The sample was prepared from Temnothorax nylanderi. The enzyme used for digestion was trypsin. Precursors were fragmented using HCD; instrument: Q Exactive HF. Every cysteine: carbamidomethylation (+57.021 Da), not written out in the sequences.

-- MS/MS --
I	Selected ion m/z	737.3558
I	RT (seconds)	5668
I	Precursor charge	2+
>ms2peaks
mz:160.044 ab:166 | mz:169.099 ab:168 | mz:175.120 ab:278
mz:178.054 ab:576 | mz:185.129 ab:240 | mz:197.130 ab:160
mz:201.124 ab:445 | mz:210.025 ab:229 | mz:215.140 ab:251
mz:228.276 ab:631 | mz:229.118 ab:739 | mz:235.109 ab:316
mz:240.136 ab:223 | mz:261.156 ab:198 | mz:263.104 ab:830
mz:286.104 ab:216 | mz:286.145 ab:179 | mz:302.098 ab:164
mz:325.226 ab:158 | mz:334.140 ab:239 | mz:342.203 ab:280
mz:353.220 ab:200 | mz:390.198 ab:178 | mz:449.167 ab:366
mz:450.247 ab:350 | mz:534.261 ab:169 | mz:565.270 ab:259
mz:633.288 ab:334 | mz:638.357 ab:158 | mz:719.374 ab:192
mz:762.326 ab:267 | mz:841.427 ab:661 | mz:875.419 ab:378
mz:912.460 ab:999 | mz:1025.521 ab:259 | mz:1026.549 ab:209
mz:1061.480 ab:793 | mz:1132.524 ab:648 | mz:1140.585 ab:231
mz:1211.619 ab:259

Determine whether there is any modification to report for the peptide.
Nope.

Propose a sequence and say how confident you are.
{"FDADIAYIDFQR": "very strong, 99%"}

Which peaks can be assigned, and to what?
y1 = 175.120 | a2 = 235.109 | b2 = 263.104 | internal-DAD = 302.098 | b3 = 334.140 | b4 = 449.167 | y3 = 450.247 | y4 = 565.270 | b6 = 633.288 | y6 = 841.427 | y7 = 912.460 | y9 = 1140.585 | y10 = 1211.619

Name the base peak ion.
The annotation at m/z 912.460 is y7, which stands for the last 7 residues (AYIDFQR), charge 1+.